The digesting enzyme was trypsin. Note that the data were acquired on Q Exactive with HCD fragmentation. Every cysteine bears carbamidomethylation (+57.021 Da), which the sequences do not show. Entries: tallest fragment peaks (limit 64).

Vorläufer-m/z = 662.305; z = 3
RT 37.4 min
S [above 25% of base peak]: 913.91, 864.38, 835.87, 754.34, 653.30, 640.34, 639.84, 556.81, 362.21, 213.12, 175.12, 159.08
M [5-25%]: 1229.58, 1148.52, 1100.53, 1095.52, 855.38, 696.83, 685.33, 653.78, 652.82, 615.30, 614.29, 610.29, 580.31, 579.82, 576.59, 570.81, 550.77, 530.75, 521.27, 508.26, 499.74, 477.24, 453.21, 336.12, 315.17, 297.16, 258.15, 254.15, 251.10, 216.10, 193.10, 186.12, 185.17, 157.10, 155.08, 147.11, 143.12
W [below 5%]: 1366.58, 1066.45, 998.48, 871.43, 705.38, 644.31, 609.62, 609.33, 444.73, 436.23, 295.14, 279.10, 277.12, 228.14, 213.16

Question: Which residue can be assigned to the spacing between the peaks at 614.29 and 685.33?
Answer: They sit 71.04 apart, and that matches alanine (A) (residue mass 71.04).

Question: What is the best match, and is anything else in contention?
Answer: SAVGYDYEGKTEAHDSQK
Chance of being right: 99%

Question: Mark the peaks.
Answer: 864.38: y15++; 159.08: b2; 913.91: y16++; 362.21: y3; 754.34: y13++; 835.87: y14++; 1100.53: y10; 258.15: b3; 315.17: b4; 336.12: int(GYD); 696.83: y12++; 855.38: y15-H2O++; 615.30: y11++; 685.33: y6; 147.11: y1; 477.24: y4; 157.10: int(VG); 614.29: y5; 550.77: y10++; 186.12: int(GK); 1229.58: y11; 297.16: b4-H2O; 251.10: int(YD-CO); 216.10: int(SQ); 576.59: y15+++; 279.10: int(YD); 228.14: int(AVG); 609.62: y16+++